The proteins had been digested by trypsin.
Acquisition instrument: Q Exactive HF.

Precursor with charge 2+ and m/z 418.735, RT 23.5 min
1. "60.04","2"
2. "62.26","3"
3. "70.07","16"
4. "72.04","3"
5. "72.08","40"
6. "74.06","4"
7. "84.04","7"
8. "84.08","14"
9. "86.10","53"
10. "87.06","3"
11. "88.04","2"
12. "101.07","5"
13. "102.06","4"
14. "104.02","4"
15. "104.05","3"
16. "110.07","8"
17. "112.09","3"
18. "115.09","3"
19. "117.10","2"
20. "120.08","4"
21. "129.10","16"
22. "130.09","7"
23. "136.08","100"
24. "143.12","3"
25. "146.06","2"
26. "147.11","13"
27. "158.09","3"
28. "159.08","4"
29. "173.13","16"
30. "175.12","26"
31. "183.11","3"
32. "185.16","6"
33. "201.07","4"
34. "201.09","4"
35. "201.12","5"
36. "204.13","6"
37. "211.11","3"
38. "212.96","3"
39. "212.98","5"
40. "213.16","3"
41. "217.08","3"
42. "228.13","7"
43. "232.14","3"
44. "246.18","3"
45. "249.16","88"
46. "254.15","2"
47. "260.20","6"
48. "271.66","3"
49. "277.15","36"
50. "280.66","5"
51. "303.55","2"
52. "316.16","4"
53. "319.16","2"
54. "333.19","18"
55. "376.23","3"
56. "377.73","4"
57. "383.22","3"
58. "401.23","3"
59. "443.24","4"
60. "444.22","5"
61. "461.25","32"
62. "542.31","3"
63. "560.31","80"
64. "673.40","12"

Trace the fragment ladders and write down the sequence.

With m/z 418.735 and charge 2+, the precursor has a neutral mass of 835.455 Da.

y ladder, starting at 19.018 for water plus a proton, read from the C-terminus:
y1 175.12: +156.10 = R
y2 232.14: +57.02 = G
y3 333.19: +101.05 = T
y4 461.25: +128.06 = Q
y5 560.31: +99.06 = V
y6 673.40: +113.09 = L/I
MH+ - last y ion: 163.06 = Y

b ions in order from the N-terminus, measured from a proton (1.007):
b2 277.15: +276.14 = perhaps L/I + Y (order unknown)
b3 376.23: +99.08 = V

The spectrum matches YLVQTGR, whose calculated mass is 835.455 Da. The ladders do not distinguish L from I.

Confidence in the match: 0.99
Annotation: imm(Y) at 136.08, a2 at 249.16, y5 at 560.31, imm(L/I) at 86.10, imm(V) at 72.08, b2 at 277.15, y4 at 461.25, y1 at 175.12, y3 at 333.19, y6 at 673.40, imm(Q-NH3) at 84.04, internal VQ at 228.13, internal LV-CO at 185.16, imm(Q) at 101.07, y4-NH3 at 444.22, y5++ at 280.66, y3-NH3 at 316.16, internal TG at 159.08, y4-H2O at 443.24, imm(T) at 74.06, y2 at 232.14, y1-NH3 at 158.09, y5-H2O++ at 271.66, b3 at 376.23, internal LV at 213.16, imm(R-NH3) at 112.09, y5-H2O at 542.31